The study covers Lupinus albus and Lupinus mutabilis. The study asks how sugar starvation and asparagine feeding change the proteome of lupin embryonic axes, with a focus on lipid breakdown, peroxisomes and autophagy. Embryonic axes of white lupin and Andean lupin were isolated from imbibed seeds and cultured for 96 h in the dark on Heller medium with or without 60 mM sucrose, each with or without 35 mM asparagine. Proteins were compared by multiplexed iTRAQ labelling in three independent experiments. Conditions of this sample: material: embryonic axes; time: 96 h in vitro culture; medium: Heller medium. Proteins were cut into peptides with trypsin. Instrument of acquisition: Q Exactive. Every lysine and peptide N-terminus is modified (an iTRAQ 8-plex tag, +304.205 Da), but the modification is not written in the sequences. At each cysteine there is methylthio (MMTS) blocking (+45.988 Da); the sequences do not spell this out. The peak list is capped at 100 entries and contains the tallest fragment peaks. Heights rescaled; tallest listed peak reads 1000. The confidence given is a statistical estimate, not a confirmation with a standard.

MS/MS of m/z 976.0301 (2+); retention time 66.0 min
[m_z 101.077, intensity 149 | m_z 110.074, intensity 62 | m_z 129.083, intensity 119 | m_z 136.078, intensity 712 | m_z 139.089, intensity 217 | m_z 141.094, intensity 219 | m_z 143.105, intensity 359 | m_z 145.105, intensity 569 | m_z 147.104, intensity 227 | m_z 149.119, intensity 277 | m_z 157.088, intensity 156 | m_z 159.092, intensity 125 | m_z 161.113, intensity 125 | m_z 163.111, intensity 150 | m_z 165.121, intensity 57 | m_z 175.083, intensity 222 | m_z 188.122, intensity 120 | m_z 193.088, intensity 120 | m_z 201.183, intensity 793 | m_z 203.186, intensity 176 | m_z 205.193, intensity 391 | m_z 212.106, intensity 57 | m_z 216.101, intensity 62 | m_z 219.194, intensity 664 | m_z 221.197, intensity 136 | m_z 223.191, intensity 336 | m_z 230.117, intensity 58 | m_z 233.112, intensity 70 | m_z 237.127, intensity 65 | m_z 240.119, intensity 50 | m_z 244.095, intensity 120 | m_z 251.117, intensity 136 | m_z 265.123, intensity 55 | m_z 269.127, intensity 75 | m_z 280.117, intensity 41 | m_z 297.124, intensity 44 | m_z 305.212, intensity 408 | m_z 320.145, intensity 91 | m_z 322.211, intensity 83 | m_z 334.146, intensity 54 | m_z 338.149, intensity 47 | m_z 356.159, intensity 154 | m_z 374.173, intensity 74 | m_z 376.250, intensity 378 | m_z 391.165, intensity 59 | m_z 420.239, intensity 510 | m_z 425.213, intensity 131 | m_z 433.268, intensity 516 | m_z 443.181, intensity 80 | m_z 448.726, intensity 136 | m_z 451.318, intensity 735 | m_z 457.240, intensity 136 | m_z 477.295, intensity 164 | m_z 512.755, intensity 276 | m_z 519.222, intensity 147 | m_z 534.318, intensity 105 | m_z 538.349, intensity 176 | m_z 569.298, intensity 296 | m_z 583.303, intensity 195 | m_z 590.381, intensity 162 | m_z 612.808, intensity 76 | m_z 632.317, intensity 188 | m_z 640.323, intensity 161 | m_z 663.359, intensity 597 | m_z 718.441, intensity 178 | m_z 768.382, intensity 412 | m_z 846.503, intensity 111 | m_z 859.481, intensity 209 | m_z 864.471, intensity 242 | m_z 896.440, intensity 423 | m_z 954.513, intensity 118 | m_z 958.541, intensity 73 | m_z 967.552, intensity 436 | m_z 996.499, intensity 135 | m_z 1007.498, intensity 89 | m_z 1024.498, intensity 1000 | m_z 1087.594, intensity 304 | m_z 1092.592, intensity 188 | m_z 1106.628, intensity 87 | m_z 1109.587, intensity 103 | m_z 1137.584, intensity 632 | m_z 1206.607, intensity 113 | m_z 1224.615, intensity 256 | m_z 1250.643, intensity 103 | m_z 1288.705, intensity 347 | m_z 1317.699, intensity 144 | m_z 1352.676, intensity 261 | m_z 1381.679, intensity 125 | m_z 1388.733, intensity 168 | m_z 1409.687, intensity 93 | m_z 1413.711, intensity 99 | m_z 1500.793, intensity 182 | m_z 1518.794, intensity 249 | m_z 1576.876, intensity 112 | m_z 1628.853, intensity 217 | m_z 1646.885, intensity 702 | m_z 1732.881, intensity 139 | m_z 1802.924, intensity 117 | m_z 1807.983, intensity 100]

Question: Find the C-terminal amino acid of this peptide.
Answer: Lysine, written K.

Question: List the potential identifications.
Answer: QTEPVIDYYSK
Chance of being right: 99%

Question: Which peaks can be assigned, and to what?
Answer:
mz,ion
136.078,Imm-Y
305.212,tag ion
433.268,b1
451.318,y1
534.318,b2
538.349,y2
663.359,b3
859.481,b5
864.471,y4
1087.594,b7
1092.592,y6
1250.643,b8
1288.705,y8
1413.711,b9
1500.793,y10-H2O
1518.794,y10

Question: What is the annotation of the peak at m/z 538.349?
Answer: The ion observed at m/z 538.349 is y2. It represents the last 2 residues (SK), charge 1+.